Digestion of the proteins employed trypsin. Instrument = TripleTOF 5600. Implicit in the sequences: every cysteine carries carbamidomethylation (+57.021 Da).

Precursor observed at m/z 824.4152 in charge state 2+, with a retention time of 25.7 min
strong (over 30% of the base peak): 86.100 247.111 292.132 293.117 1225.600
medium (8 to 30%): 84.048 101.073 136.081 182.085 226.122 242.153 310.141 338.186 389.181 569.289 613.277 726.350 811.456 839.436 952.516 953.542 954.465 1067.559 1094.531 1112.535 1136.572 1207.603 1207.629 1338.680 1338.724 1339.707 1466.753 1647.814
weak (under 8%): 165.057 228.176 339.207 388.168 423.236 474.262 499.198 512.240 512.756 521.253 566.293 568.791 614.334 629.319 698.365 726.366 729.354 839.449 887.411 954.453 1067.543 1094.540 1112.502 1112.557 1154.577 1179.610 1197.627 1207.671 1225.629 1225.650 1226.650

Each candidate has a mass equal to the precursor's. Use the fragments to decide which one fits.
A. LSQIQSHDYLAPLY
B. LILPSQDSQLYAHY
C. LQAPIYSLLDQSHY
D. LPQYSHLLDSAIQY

D, sequence LPQYSHLLDSAIQY. For the b and y ions, the match counts are 1 for A, 1 for B, 2 for C and 10 for D.

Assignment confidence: firm, 99%
Labelled peaks: 292.132 y2-H2O, 293.117 y2-NH3, 310.141 y2, 339.207 b3, 389.181 internal PQY, 568.791 b10-H2O++, 569.289 b10-NH3++, 613.277 internal PQYSH, 698.365 a6, 726.350 b6, 839.436 b7, 952.516 b8, 1067.559 b9, 1136.572 b10-H2O, 1154.577 b10, 1197.627 a11, 1207.603 b11-H2O, 1225.629 b11, 1338.724 b12, 1466.753 b13